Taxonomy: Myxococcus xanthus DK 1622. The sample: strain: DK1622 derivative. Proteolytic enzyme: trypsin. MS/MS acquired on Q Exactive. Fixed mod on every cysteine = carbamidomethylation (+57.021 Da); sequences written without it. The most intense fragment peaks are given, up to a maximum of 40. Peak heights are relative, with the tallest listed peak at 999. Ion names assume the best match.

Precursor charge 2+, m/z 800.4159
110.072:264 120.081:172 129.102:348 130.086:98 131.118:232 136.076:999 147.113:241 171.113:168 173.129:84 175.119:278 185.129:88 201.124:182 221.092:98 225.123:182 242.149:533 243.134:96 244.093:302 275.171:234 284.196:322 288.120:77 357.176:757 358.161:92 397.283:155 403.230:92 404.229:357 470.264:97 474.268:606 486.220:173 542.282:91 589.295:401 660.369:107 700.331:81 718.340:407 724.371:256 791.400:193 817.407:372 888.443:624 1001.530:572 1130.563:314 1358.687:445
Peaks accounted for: 147.113 -> y1 +K; 275.171 -> y3 +GA; 403.230 -> y4 +Q; 474.268 -> y5 +A; 589.295 -> y6 +N(deam); 718.340 -> y7 +E; 817.407 -> y8 +V; 888.443 -> y9 +A; 1001.530 -> y10 +L; 1130.563 -> y11 +E; 1358.687 -> y13 +DL; 242.149 -> b2 +IQ; 357.176 -> b3 +D; 470.264 -> b4 +L; 129.102 -> y1-H2O; 130.086 -> y1-NH3; 201.124 -> y2-NH3; 700.331 -> y7-H2O; 225.123 -> b2-NH3; 791.400 -> precursor-H2O^2; 171.113 -> int(AV); 185.129 -> int(LA); 243.134 -> int(LE); 244.093 -> int(QD); 284.196 -> int(LAV); 358.161 -> int(DLE); 486.220 -> int(QDLE)
Peptide matches:
1) IQDLELAVEN(deam)AQGAK [high, 99%]
Mods: deamidation on N10; Chemical formula: C68H114N18O26; Precursor mass error: +1.3 ppm; Taxon: Myxococcus xanthus; Measured neutral mass: 1598.817 Da; Stretches of unproven order: I1-Q2, G13-A14